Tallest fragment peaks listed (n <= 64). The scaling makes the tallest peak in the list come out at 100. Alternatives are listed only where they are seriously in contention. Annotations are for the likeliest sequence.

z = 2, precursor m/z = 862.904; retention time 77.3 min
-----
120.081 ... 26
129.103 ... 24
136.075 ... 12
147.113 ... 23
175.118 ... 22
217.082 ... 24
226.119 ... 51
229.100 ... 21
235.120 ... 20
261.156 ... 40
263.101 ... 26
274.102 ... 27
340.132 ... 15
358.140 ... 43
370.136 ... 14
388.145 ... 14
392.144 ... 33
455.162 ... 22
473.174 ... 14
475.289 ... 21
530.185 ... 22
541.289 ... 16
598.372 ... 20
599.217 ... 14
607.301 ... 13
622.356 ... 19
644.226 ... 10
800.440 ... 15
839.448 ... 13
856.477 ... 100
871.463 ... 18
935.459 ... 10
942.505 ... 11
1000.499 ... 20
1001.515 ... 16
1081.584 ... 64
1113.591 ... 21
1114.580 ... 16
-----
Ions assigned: [(147.113, "y1 +K"), (261.156, "y2 +N"), (475.289, "y4 +TI"), (622.356, "y5 +F"), (856.477, "y7 +PH"), (1081.584, "y9 +PQ"), (541.289, "y9++"), (358.140, "b3 +C[+39.9949]LT"), (473.174, "b4 +D"), (530.185, "b5 +G"), (644.226, "b6 +N"), (129.103, "y1-H2O"), (839.448, "y7-NH3"), (340.132, "b3-H2O"), (455.162, "b4-H2O"), (229.100, "a2"), (217.082, "internal TD"), (226.119, "internal PQ"), (235.120, "internal PH"), (274.102, "internal TDG"), (388.145, "internal TDGN"), (607.301, "internal PQPHF"), (120.081, "imm F")]
Potential peptides:
1) C[+39.9949]LTDGNPQPHFTINK | 70%

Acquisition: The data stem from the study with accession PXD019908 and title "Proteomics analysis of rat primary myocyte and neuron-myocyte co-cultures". Species of origin: Rattus norvegicus. The study asks how sympathetic neurons affect cardiomyocyte network dynamics and conduction, using neonatal rat cardiomyocyte monocultures and sympathetic stellate neuron–cardiomyocyte co-cultures. Label-free proteomics compared co-cultures with myocyte monocultures. Only the co-culture runs are in this set. Conditions of this sample: material: neonatal cardiomyocyte and sympathetic neuron co-culture cells; treatment: co-culture with sympathetic stellate neurons. The enzyme used for digestion was trypsin. MS used: Q Exactive.